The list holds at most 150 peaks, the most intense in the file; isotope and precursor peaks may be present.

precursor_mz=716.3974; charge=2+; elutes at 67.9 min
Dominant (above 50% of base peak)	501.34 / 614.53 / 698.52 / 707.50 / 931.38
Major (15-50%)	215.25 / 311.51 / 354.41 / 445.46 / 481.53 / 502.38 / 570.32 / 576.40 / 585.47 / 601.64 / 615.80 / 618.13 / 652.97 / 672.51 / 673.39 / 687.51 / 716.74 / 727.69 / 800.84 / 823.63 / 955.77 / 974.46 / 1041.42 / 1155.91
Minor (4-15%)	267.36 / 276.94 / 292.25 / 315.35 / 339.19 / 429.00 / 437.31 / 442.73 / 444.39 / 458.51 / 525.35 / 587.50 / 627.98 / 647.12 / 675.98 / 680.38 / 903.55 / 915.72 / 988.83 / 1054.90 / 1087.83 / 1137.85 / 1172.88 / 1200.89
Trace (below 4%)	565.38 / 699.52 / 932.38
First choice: M[+15.9949]ETVVELLGVLGR, secure, 99%
Calculated monoisotopic mass: 1430.7803 Da
Share of listed intensity explained: 46%
Bonds covered: 10 of 12
Order taken from the database: M1-E2, G12-R13
Ion assignments: y2-NH3 = 215.25; y8^2 = 429.00; y4 = 444.39; y5 = 501.34; y5 iso1 = 502.38; b5 = 576.40; y6 = 614.53; b6-H2O = 687.51; parent-H2O^2 = 707.50; y7 = 727.69; a8 = 903.55; b8 = 931.38; b8 iso1 = 932.38; y9 = 955.77; b9 = 988.83; y10 = 1054.90; b10 = 1087.83; y11-H2O = 1137.85; y11 = 1155.91; a11 = 1172.88; b11 = 1200.89

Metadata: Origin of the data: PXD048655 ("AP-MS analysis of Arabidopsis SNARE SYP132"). Sample from Arabidopsis thaliana. Conditions of this sample: material: plasma membrane fraction, GFP-trap co-immunoprecipitate. Digestion was done with trypsin. Acquisition: CID on LTQ Orbitrap Elite. Expect fragment mass errors of up to 0.5 m/z.